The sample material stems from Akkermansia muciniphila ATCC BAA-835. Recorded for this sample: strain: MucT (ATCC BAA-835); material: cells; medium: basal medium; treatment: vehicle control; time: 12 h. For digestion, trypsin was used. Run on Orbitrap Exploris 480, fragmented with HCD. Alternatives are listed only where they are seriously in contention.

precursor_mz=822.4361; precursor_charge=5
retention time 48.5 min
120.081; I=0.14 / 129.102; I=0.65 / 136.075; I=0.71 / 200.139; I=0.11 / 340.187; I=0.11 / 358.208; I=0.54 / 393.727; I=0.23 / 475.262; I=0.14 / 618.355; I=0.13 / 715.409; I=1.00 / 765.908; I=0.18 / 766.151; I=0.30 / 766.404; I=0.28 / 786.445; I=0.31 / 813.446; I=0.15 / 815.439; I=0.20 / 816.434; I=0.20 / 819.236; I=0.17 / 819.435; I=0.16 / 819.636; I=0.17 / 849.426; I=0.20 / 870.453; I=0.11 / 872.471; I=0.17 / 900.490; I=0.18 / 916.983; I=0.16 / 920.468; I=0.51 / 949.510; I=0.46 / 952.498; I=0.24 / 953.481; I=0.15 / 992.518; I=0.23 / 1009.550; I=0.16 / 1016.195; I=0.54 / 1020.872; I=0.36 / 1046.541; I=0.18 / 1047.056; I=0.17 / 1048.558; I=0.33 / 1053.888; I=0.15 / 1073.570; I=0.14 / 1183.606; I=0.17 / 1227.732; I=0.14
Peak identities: 715.409: y6, 136.075: imm Y, 1016.195: b27+++, 358.208: y6++, 920.468: b8, 949.510: y8, 1020.872: y27+++, 1048.558: b9, 786.445: y7, 952.498: y17++, 393.727: y7++, 992.518: b26+++, 815.439: b14++, 849.426: b7, 1046.541: b18++, 900.490: b16++, 1183.606: y21++, 916.983: y16++, 1053.888: b28+++, 475.262: y8++, 1073.570: y19++, 618.355: y5, 340.187: internal PEL, 200.139: internal AK
Suggested sequence: RAYELCLAKPELLEIGYEIAGDRIEEAIYAPSKVER
Estimated probability: 0.90
Mods: none | Formula: C184H295N47O57S | Cleavages seen: 16 of 35 | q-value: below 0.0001 | Source protein: Polyribonucleotide nucleotidyltransferase (pnp, B2UNA9) | Position in protein: 230-265 | Observed mass: 4107.144 Da